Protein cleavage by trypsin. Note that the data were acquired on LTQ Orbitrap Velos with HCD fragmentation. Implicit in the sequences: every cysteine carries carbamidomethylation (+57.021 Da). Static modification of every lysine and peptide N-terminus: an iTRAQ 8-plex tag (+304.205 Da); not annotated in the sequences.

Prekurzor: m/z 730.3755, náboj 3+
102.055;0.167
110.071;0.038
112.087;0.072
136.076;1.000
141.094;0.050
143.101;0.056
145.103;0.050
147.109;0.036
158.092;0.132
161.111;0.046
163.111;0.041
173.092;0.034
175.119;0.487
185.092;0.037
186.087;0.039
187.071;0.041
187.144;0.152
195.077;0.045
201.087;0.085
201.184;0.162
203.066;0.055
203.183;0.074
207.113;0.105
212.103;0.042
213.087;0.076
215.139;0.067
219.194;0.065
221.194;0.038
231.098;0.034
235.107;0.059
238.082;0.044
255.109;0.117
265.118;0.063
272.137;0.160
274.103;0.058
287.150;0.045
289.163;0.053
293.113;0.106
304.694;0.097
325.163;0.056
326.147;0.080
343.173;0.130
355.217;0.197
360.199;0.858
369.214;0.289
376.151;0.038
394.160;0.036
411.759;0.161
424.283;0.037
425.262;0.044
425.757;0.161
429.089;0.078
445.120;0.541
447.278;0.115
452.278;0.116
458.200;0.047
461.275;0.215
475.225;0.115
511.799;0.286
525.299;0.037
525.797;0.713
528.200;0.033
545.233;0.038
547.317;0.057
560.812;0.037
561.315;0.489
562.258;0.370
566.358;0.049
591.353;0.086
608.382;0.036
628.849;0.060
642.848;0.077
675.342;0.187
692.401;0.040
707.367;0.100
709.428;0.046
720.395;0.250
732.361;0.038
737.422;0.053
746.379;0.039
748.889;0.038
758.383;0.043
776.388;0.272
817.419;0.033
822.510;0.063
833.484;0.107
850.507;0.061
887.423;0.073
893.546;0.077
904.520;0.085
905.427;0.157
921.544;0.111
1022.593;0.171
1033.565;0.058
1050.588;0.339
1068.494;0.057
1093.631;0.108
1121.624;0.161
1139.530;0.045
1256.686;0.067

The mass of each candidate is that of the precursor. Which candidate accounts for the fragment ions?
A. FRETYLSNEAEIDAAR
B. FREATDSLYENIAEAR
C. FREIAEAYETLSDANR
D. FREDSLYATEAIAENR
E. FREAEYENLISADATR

Candidate C. Ion matches (b and y): 7 for A, 6 for B, 25 for C, 7 for D and 6 for E.

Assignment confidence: 0.99
Peak annotations:
y1 175.12
y2 289.16
y3 360.20
y4 475.23
y5 562.26
y6 675.34
y7 776.39
y8 905.43
y9 1068.49
y10 1139.53
b1 452.28
b2 608.38
b2^2+ 304.69
b3 737.42
b3^2+ 369.21
b4 850.51
b4^2+ 425.76
b5 921.54
b5^2+ 461.28
b6 1050.59
b6^2+ 525.80
b7 1121.62
b7^2+ 561.32
b8^2+ 642.85
b9^2+ 707.37
y1-NH3 158.09
y2-NH3 272.14
y3-NH3 343.17
y4-NH3 458.20
y5-NH3 545.23
y7-H2O 758.38
y8-H2O 887.42
b2-NH3 591.35
b3-NH3 720.40
b4-NH3 833.48
b5-NH3 904.52
b6-NH3 1033.57
b10-H2O^2+ 748.89
a1 424.28
a3 709.43
a4 822.51
a5 893.55
a6 1022.59
a7 1093.63
int(AE-CO) 173.09
int(AN) 186.09
int(DA) 187.07
int(TL-CO) 187.14
int(AE) 201.09
int(SD) 203.07
int(AY-CO) 207.11
int(ET-H2O) 213.09
int(TL) 215.14
int(ET) 231.10
int(AY) 235.11
int(YE-CO) 265.12
int(SDA) 274.10
int(YE) 293.11
int(YET-H2O) 376.15
int(YET) 394.16
E immonium 102.06
R-NH3 immonium 112.09
Y immonium 136.08